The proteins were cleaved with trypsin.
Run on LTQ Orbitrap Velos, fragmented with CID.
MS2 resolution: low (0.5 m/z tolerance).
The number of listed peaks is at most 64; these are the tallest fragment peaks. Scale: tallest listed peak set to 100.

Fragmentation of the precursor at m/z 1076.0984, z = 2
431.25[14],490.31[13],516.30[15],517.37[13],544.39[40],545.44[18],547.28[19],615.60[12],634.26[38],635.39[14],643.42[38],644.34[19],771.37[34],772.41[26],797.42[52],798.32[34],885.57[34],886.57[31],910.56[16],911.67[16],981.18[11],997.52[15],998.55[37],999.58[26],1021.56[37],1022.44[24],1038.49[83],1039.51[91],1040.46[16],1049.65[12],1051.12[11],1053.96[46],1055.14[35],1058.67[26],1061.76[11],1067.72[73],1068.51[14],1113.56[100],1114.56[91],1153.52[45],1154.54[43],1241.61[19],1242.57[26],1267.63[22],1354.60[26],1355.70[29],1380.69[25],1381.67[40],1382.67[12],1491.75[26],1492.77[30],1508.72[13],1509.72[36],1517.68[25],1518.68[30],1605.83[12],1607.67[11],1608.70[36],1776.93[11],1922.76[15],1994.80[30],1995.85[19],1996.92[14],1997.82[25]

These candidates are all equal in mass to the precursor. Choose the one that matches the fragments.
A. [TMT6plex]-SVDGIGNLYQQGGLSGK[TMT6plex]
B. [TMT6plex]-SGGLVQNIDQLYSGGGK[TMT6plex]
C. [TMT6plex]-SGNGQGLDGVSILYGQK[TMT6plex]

B, peptide [TMT6plex]-SGGLVQNIDQLYSGGGK[TMT6plex]. A count of matched b and y ions gives 1 for A, 20 for B and 2 for C.

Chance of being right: 99%
Ion assignments: {"b3": 431.25, "y3": 490.31, "a4": 516.30, "b4": 544.39, "b4 M+1": 545.44, "y4": 547.28, "y5": 634.26, "y5 M+1": 635.39, "b5": 643.42, "b5 M+1": 644.34, "b6": 771.37, "y6": 797.42, "y6 M+1": 798.32, "b7": 885.57, "y7": 910.56, "b8": 998.55, "b8 M+1": 999.58, "y8": 1038.49, "b9": 1113.56, "y9": 1153.52, "b10": 1241.61, "b11": 1354.60, "y11": 1380.69, "y12-NH3": 1491.75, "y12-NH3 M+1": 1492.77, "y12": 1508.72, "b12": 1517.68}